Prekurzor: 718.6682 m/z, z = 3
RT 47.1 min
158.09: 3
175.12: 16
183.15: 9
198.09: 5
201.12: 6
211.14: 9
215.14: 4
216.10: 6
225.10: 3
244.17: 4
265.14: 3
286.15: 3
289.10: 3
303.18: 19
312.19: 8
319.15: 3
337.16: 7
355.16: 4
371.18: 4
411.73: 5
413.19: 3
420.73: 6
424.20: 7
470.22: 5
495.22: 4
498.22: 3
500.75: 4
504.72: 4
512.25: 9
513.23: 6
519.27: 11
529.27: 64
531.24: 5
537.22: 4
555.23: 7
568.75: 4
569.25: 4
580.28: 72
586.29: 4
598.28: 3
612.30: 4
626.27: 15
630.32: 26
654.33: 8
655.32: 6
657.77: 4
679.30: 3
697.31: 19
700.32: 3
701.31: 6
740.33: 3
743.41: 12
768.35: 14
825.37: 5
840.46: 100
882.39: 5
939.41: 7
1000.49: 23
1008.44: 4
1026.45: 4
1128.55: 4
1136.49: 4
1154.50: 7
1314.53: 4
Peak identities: y1 at 175.12, y2 at 303.18, y4 at 529.27, y4++ at 265.14, y5 at 630.32, y6 at 743.41, y7 at 840.46, y7++ at 420.73, y8 at 1000.49, y8++ at 500.75, y9 at 1128.55, b3 at 337.16, b4 at 424.20, b5 at 555.23, b6 at 626.27, b7 at 697.31, b8 at 768.35, b9 at 825.37, b9++ at 413.19, b10 at 882.39, b11 at 939.41, b12 at 1026.45, b13 at 1154.50, b14 at 1314.53, b14++ at 657.77, y1-NH3 at 158.09, y2-NH3 at 286.15, y4-NH3 at 512.25, y7-H2O++ at 411.73, b3-H2O at 319.15, b5-H2O at 537.22, b7-H2O at 679.30, b12-H2O at 1008.44, b12-H2O++ at 504.72, b13-H2O at 1136.49, b13-H2O++ at 568.75, a6 at 598.28, internal-PL-CO at 183.15, internal-SQ-H2O at 198.09, internal-PL at 211.14, internal-LT at 215.14, internal-SQ at 216.10, internal-HS at 225.10, internal-QC[Carbamidomethyl] at 289.10, internal-PLT at 312.19, internal-PEQ at 355.16, internal-C[Carbamidomethyl]PL at 371.18, b13-H2O++ isotope at 569.25
Best hit: AQHSMAAAGGGSQC[Carbamidomethyl]PLTPEQR (near certain, 99%)
Modifications: carbamidomethylation on C14
Molecular formula: C86H140N30O31S2
Backbone bonds with an ion: 17 of 20
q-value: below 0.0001
Organism: Caenorhabditis elegans

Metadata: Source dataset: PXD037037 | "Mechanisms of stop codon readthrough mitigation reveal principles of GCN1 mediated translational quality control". Species in the dataset: Caenorhabditis elegans and Homo sapiens. For digestion, trypsin was used. Fragmentation was carried out by HCD, with Q Exactive HF as the instrument.